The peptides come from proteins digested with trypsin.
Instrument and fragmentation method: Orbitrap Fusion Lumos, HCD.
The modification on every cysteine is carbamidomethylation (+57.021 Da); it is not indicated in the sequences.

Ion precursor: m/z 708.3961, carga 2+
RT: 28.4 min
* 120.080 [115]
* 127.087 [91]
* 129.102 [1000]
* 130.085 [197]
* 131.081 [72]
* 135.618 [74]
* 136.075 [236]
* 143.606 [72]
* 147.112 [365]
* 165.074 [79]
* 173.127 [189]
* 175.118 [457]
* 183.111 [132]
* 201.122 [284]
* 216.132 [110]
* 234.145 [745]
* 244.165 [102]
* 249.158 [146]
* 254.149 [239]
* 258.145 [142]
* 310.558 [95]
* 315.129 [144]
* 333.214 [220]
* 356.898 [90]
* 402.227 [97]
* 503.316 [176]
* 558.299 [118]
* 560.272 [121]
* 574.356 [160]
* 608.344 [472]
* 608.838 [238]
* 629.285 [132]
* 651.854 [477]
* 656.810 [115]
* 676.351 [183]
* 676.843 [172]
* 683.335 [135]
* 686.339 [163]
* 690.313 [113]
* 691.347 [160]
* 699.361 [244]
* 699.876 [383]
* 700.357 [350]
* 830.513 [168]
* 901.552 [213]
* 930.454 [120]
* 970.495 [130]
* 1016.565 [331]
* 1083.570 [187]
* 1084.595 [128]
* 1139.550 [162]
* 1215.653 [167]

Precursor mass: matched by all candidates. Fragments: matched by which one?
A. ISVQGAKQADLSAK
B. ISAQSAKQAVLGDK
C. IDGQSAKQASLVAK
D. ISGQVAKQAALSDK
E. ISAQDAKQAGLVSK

E, ISAQDAKQAGLVSK. Count of matched b and y ions: 5 for A, 7 for B, 3 for C, 6 for D and 14 for E.

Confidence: 0.99
Fragment matches: y1-H2O+ = 129.10; y1-NH3+ = 130.09; y1+ = 147.11; a2+ = 173.13; b2-H2O+ = 183.11; b2+ = 201.12; y2-H2O+ = 216.13; y2+ = 234.15; a3+ = 244.17; b3-H2O+ = 254.15; internal-AQD = 315.13; y3+ = 333.21; y5+ = 503.32; y6+ = 574.36; y12++ = 608.34; y13++ = 651.85; p-NH3++ = 699.88; y8+ = 830.51; y9+ = 901.55; b10+ = 970.50; y10+ = 1016.57; b11+ = 1083.57; y12+ = 1215.65